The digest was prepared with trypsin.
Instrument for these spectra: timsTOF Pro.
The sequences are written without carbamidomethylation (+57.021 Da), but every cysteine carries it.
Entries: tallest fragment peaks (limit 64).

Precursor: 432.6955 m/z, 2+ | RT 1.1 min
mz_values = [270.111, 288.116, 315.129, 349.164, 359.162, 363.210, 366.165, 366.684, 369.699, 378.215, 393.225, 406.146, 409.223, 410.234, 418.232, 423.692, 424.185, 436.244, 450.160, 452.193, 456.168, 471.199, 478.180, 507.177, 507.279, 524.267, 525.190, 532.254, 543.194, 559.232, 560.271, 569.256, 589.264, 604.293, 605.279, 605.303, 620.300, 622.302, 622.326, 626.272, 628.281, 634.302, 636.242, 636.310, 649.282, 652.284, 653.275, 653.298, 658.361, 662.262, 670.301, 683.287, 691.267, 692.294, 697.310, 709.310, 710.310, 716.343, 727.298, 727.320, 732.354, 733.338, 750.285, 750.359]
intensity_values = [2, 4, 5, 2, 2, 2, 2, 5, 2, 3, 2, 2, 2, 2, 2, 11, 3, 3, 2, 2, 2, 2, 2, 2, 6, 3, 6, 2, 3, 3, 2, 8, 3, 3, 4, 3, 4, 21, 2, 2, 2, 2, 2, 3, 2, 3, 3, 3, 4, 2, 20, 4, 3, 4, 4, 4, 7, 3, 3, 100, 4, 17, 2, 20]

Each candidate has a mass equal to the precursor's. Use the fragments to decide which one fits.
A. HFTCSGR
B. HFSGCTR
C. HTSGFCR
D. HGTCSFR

Answer D: HGTCSFR.

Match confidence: 99%
Peak labels:
y6 727.320
y5 670.301
prec-H2O^2 423.692
y4 569.256
y6-NH3 710.310
b5-H2O 525.190
y6-H2O 709.310
prec-NH3^2 424.185
b5 543.194
y5-H2O 652.284
y5-NH3 653.275
b4 456.168
y3 409.223